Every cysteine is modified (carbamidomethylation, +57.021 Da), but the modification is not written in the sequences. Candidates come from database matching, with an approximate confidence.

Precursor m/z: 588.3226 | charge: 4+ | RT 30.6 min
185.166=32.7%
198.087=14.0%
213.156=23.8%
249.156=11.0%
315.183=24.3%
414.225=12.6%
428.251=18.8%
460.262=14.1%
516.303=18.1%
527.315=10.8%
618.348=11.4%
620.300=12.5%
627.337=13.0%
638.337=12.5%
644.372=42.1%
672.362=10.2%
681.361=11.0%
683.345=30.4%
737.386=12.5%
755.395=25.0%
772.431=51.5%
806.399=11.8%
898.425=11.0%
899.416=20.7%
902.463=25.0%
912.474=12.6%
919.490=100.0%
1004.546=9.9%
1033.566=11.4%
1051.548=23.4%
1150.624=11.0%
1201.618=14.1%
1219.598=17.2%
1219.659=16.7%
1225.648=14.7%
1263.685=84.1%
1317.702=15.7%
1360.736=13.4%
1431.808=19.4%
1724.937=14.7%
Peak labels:
ion	m/z
y4	516.303
y5	644.372
y6	772.431
y7	919.490
y7(2+)	460.262
y10	1201.618
y15	1724.937
y16(2+)	912.474
b2	213.156
b5	428.251
b6	527.315
b13	1263.685
b14	1360.736
b15	1431.808
y5-NH3	627.337
y6-NH3	755.395
y7-NH3	902.463
b14-NH3(2+)	672.362
a2	185.166
Best match: IVGSAVVATLHTNPAFQQQLQK - almost certain, 99%
Mods: none
Elemental formula: C105H172N30O31
Precursor error: -8.2 ppm
Observed mass: 2349.261 Da

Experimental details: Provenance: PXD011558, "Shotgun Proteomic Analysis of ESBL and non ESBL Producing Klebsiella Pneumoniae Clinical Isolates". Sample organism: Klebsiella pneumoniae subsp. pneumoniae KP5-1. Cleaved with trypsin. Run on TripleTOF 5600.